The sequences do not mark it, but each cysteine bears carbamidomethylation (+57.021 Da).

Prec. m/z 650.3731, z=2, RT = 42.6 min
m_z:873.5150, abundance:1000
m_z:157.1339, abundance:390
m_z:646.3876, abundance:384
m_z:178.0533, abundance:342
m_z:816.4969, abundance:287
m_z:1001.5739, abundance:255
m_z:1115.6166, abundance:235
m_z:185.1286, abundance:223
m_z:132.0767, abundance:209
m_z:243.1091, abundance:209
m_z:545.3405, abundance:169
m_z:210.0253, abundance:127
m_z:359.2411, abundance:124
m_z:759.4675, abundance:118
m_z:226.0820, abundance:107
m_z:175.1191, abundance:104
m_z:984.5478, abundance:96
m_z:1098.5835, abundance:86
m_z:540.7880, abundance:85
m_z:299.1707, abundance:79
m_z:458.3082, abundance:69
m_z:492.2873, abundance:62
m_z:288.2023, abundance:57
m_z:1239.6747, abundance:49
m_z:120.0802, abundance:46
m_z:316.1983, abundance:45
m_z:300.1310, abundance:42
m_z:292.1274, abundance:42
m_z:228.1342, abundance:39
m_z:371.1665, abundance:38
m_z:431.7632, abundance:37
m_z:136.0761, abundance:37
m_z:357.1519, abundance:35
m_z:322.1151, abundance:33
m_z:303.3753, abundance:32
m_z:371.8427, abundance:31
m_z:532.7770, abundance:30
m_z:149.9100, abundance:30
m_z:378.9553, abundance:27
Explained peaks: a2 (157.1339); y1 (175.1191); b2 (185.1286); int IN (228.1342); int NQ (243.1091); y2 (288.2023); b3 (299.1707); int NQG (300.1310); int NQGG (357.1519); y3 (359.2411); y4 (458.3082); y10-H2O 2+ (492.2873); y5 (545.3405); y6 (646.3876); y7 (759.4675); y8 (816.4969); y9 (873.5150); y10-NH3 (984.5478); y10 (1001.5739); y11-NH3 (1098.5835); y11 (1115.6166)
Proposed sequence: AINQGGLTSVALR (0.99)
PTMs: none
Molecular formula: C55H98N18O18
Backbone bonds with an ion: 11 of 12
Precursor neutral mass: 1298.732 Da
Stretches of unproven order: A1-I2

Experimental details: Proteolysis: trypsin. Peptides were fragmented with HCD and the spectra were recorded on Q Exactive.